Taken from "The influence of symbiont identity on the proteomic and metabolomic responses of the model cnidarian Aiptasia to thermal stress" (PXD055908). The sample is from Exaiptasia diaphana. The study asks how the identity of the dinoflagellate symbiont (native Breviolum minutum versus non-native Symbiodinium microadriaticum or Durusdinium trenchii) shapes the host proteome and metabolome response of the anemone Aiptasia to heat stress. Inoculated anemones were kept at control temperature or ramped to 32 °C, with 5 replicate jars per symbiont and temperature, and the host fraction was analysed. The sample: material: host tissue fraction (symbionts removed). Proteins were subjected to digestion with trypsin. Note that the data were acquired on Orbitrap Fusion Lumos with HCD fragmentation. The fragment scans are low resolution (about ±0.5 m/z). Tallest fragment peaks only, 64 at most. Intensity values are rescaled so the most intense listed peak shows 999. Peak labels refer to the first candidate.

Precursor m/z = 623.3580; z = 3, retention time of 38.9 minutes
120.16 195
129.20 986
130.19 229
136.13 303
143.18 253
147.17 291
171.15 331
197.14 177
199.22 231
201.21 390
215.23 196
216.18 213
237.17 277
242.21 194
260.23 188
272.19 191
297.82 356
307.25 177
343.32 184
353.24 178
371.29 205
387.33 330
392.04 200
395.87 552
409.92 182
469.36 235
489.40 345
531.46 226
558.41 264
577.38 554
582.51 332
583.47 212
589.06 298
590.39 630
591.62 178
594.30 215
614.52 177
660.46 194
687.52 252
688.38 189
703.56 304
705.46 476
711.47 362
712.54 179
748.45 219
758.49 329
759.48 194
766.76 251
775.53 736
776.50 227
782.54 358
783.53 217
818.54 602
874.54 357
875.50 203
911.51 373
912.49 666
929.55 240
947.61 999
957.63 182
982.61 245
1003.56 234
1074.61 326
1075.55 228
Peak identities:
147.17,y1
558.41,y5
687.52,y6
758.49,y7
957.63,y9
136.13,b2(2+)
469.36,b4
582.51,b5
711.47,b6
782.54,b7
392.04,b7(2+)
911.51,b8
982.61,b9
129.20,y1-H2O
353.24,b3-NH3
712.54,b6 13C
759.48,y7 13C
783.53,b7 13C
Best candidate: NRVVLEAEAQAEAIKVK
How sure: very high, 99%
Chemical formula: C81H142N24O26; Mass error: -0.3 ppm; Cleavages seen: 11 of 16; Protein's organism: Exaiptasia diaphana; Measured neutral mass: 1867.052 Da